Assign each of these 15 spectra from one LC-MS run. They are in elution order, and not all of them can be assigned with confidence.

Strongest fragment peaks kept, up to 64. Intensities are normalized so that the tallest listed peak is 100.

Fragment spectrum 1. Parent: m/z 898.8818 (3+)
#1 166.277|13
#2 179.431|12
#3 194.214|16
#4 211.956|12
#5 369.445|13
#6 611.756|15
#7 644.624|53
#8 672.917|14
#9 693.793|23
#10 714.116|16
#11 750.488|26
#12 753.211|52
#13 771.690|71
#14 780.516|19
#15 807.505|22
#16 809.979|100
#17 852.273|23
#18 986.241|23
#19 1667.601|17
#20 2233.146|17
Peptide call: unknown

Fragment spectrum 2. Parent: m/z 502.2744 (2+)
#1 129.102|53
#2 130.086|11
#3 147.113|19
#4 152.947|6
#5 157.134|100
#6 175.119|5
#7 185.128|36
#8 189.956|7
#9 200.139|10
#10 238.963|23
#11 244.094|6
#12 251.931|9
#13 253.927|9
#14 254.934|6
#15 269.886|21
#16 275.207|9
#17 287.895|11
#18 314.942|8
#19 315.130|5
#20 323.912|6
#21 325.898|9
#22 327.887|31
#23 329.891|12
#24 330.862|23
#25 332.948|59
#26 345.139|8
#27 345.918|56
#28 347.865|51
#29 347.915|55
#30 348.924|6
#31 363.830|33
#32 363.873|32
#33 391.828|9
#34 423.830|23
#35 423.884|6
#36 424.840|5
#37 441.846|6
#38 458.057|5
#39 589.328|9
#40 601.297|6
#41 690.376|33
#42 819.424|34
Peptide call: ALETNEAKK
Match confidence: good
Runners-up: none close
Ions assigned: 157.134 a2, 129.102 y1-H2O, 185.128 b2, 819.424 y7, 690.376 y6, 147.113 y1, 130.086 y1-NH3, 275.207 y2, 589.328 y5, 345.139 internal ETN, 315.130 internal NEA

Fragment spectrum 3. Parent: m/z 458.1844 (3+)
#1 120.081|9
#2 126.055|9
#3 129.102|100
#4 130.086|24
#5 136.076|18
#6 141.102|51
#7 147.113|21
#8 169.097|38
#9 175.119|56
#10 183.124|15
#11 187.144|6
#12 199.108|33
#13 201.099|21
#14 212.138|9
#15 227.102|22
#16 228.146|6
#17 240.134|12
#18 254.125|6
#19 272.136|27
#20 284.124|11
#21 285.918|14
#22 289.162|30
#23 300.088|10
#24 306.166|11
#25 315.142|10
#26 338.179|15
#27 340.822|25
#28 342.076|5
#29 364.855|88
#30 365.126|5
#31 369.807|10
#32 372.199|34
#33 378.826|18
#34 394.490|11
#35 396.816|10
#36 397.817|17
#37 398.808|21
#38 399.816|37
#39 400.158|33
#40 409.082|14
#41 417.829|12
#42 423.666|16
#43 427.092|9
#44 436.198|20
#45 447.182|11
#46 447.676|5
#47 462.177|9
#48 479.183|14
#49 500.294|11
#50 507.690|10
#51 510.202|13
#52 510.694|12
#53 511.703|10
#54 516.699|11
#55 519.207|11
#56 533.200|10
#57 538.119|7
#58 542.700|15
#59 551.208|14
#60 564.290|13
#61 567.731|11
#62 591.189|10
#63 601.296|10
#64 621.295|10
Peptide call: unknown

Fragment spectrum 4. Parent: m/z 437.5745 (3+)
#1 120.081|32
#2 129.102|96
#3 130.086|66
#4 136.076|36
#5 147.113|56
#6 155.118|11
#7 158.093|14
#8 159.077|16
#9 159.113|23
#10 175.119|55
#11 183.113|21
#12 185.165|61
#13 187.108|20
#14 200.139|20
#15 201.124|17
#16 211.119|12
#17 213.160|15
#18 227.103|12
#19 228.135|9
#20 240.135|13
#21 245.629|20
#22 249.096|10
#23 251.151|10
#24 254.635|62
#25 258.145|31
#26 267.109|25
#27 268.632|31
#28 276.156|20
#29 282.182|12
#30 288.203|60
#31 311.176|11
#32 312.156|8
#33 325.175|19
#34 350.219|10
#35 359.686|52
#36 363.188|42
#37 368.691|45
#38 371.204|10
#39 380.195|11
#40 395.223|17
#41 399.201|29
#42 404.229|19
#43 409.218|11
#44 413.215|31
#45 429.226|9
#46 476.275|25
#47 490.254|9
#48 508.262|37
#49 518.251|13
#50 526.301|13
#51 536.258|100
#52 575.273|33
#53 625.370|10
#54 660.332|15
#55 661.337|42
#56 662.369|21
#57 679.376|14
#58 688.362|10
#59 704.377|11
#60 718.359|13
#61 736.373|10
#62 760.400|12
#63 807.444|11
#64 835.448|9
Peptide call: FKTMLVDTVEK
Match confidence: tentative
Runners-up: none close
Ions assigned: 129.102 y1-H2O, 130.086 y1-NH3, 254.635 b4²⁺, 147.113 y1, 508.262 b4, 120.081 F immonium, 258.145 y2-H2O, 476.275 y4, 276.156 y2, 245.629 b4-H2O²⁺, 409.218 b7-H2O²⁺, 807.444 a7, 311.176 b5²⁺, 490.254 b4-H2O, 835.448 b7

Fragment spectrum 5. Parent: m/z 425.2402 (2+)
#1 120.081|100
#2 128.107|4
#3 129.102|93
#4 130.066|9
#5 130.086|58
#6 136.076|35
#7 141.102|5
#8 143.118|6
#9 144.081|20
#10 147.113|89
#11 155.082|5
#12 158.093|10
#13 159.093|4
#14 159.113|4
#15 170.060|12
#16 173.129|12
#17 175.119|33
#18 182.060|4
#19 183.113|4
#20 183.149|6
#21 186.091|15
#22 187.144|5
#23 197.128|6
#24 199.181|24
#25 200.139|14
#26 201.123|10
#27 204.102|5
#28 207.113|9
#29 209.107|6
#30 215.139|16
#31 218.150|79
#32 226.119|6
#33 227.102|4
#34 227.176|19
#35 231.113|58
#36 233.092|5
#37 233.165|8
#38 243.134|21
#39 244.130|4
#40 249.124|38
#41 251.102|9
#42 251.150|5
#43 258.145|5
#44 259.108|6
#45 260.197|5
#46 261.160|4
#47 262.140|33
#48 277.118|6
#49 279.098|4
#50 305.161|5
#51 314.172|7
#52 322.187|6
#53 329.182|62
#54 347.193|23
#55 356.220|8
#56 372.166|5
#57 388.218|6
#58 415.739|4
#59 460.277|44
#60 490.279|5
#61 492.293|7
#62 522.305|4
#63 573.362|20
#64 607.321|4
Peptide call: EFLLEAK
Match confidence: good
Runners-up: none close
Ions assigned: 120.081 F immonium, 129.102 y1-H2O, 147.113 y1, 218.150 y2, 329.182 y3-H2O, 130.086 y1-NH3, 460.277 y4, 249.124 a2, 199.181 internal LL-CO, 347.193 y3, 243.134 internal LE, 573.362 y5, 227.176 internal LL, 215.139 internal LE-CO, 200.139 y2-H2O, 201.123 y2-NH3, 356.220 internal LLE, 233.165 internal FL-CO, 314.172 internal LEA, 259.108 b2-H2O, 277.118 b2, 261.160 internal FL

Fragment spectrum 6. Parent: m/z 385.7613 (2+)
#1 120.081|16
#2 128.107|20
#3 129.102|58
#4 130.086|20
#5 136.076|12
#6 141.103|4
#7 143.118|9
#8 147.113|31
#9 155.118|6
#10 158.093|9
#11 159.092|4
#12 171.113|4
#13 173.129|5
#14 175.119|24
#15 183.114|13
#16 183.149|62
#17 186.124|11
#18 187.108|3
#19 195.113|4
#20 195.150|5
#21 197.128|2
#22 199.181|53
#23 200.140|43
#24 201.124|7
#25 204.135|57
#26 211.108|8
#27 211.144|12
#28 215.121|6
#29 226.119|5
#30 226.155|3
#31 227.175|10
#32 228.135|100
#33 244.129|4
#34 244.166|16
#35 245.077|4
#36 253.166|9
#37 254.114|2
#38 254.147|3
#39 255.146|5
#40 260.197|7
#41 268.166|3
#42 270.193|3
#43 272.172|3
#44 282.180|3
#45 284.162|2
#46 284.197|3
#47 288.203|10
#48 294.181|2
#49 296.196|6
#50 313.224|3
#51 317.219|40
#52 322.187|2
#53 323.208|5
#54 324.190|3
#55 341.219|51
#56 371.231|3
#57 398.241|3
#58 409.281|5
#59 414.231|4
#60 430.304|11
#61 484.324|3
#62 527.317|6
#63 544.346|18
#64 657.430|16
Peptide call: ILNLIGK
Match confidence: good
Runners-up: none close
Ions assigned: 129.102 y1-H2O, 204.135 y2, 199.181 a2, 341.219 b3, 317.219 y3, 147.113 y1, 130.086 y1-NH3, 544.346 y5, 657.430 y6, 430.304 y4, 186.124 y2-H2O, 227.175 b2, 527.317 y5-NH3, 323.208 b3-H2O, 187.108 y2-NH3, 313.224 a3, 324.190 b3-NH3, 284.197 internal LIG, 398.241 internal NLIG

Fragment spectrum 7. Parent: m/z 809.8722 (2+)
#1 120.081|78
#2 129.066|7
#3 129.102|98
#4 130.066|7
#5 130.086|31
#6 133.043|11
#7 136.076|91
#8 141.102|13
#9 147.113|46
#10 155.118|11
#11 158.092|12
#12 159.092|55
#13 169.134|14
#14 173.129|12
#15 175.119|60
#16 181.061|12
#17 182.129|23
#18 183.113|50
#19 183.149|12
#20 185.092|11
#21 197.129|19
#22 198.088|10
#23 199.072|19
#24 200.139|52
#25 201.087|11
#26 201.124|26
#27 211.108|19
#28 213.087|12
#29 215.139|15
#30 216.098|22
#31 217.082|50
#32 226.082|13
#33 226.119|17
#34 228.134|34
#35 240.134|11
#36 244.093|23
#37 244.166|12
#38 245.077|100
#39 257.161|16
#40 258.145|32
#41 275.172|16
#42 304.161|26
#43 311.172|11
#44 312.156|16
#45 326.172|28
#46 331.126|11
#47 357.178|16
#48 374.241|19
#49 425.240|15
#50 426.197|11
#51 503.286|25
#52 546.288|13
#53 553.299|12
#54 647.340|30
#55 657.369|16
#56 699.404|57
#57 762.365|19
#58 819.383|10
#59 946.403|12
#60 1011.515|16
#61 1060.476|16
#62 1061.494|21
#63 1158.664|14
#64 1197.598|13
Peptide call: unidentified

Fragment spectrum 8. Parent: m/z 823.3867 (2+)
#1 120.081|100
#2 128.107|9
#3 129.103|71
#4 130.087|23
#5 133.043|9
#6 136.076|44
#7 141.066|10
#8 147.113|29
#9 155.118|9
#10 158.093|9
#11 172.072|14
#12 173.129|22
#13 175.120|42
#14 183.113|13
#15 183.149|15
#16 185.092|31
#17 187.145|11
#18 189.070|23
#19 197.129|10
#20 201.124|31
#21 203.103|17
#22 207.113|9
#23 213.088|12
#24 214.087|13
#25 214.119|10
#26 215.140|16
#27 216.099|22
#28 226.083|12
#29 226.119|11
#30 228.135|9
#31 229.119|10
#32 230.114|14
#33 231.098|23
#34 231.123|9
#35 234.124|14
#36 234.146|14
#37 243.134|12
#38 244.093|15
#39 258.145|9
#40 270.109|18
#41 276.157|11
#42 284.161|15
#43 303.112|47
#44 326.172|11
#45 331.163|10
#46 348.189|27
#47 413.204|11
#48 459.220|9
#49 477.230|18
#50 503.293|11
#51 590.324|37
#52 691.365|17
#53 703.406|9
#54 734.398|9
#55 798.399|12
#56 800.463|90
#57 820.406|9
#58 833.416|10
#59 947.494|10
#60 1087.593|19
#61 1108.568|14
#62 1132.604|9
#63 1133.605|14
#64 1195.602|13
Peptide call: unassigned
Part of the spectrum fits: MGNFSSSIETLENSK [z=2] - 147.113 y1, 189.070 b2, 234.146 y2, 303.112 b3, 348.189 y3, 477.230 y4, 691.365 y6, 820.406 y7

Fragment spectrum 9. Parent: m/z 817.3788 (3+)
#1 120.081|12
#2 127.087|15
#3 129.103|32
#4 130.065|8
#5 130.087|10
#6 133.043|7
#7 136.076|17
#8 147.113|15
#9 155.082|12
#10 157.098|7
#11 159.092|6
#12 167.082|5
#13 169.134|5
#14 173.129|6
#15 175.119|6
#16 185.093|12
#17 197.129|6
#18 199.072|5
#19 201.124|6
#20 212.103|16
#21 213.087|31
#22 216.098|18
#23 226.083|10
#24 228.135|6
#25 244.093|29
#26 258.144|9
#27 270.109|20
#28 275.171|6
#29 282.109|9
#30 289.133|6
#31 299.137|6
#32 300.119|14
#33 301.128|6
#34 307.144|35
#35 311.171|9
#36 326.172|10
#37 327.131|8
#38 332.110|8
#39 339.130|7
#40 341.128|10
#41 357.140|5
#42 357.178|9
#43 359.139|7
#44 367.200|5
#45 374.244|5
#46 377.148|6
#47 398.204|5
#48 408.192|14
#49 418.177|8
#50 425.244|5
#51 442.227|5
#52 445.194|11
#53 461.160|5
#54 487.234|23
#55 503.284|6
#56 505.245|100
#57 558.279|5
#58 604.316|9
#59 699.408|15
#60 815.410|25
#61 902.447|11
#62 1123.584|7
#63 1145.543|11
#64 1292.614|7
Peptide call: unknown

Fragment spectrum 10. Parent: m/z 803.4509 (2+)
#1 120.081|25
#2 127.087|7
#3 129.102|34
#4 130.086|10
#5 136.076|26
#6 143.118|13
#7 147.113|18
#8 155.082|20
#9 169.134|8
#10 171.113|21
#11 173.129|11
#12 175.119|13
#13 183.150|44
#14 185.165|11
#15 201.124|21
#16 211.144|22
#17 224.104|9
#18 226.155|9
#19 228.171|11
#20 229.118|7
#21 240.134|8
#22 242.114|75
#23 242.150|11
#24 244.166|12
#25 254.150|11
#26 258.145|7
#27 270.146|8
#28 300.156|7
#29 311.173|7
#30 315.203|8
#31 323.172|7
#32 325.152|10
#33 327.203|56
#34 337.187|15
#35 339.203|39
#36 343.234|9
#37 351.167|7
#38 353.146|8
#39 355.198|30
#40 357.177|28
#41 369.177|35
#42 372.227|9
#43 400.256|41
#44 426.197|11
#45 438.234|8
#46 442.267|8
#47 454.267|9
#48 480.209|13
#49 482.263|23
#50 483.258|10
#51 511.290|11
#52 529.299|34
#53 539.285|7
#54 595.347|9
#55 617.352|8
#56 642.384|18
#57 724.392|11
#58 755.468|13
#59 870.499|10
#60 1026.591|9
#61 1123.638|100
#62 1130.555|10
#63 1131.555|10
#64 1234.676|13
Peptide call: none found

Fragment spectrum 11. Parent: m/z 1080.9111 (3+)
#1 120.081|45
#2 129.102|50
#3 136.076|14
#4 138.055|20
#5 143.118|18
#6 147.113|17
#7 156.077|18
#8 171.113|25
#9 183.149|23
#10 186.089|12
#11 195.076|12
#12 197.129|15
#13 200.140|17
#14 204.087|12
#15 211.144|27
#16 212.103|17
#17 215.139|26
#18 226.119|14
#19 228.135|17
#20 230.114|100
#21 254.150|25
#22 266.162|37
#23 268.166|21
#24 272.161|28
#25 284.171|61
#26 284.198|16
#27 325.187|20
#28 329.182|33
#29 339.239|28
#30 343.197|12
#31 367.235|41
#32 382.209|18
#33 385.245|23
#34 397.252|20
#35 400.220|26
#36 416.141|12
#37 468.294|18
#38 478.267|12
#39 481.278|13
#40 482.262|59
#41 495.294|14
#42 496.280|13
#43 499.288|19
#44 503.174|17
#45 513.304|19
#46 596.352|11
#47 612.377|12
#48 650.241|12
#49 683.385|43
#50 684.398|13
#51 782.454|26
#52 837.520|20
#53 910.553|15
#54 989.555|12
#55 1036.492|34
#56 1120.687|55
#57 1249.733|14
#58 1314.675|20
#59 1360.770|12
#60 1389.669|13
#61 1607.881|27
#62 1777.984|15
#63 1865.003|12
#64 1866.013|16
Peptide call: unidentified

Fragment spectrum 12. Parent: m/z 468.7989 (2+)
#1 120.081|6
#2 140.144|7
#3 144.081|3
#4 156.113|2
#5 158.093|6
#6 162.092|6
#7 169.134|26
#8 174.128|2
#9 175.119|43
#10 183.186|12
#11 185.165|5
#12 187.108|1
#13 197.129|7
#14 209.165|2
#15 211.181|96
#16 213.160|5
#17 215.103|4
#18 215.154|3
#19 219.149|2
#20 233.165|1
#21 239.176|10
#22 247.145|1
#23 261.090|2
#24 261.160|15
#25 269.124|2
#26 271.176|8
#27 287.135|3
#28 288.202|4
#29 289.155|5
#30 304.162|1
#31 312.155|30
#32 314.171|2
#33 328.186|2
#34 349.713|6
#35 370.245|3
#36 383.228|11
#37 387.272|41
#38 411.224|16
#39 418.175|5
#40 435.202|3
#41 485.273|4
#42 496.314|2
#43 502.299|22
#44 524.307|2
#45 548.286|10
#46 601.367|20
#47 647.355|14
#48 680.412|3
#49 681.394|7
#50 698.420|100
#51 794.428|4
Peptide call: unassigned

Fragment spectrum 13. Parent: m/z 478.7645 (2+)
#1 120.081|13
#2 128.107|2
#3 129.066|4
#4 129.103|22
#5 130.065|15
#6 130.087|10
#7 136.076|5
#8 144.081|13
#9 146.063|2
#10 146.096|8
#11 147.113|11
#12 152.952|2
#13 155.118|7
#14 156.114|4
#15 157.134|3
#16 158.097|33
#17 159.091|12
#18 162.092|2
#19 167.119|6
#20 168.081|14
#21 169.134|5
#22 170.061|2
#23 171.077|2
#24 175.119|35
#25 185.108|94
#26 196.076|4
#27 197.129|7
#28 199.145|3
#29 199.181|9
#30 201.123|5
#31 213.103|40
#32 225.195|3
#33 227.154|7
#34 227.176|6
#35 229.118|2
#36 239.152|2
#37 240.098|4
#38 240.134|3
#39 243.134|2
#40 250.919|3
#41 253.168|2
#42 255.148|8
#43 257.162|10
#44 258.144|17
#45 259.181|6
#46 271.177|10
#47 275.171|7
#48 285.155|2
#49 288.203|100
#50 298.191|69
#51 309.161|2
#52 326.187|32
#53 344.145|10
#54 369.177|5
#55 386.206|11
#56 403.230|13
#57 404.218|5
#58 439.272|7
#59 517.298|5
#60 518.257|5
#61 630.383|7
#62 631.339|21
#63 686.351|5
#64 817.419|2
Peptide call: unassigned

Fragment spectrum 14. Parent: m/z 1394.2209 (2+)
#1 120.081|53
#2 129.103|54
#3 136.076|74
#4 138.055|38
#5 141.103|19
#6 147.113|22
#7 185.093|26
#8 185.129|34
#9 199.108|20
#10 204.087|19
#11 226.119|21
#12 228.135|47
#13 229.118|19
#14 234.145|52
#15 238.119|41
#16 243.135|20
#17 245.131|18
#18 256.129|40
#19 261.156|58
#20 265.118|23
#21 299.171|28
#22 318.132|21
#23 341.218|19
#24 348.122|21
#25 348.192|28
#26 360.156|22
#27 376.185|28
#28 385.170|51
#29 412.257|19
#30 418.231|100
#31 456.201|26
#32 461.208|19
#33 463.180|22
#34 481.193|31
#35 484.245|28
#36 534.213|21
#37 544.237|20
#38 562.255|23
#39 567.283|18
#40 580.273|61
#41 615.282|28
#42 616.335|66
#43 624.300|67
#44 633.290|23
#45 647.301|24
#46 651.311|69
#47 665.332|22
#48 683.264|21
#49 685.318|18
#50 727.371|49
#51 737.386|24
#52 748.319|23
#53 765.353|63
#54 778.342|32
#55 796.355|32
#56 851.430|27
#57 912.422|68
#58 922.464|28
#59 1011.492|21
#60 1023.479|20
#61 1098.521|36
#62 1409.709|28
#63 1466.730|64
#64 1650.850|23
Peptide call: unassigned

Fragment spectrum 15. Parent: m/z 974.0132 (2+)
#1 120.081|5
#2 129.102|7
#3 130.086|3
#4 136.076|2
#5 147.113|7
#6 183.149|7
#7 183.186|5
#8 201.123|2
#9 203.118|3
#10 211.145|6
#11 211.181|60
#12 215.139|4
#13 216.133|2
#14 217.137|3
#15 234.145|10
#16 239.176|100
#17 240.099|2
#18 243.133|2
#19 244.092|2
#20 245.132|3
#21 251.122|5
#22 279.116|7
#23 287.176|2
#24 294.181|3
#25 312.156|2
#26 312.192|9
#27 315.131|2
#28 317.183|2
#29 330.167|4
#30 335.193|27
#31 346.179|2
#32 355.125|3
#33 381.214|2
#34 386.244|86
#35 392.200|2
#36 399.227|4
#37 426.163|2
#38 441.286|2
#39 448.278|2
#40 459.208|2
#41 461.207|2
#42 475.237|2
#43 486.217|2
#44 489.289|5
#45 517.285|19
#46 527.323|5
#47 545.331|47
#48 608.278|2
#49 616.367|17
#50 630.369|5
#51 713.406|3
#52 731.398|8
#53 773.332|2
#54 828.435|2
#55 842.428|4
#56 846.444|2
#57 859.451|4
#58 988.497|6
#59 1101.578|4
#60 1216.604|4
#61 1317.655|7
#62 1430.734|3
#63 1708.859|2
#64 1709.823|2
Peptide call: unassigned

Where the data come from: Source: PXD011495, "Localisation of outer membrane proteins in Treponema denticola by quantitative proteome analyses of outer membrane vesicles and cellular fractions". Taxonomy: Treponema denticola ATCC 35405. Label-free proteomics of Treponema denticola outer membrane vesicles and cellular fractions to localise outer membrane proteins and lipoproteins. Whole cell samples are compared with other fractions across replicates. Conditions of this sample: strain: ATCC 35405. The peptides result from digestion with trypsin. The fragmentation method was HCD, and the measurements were made on Q Exactive.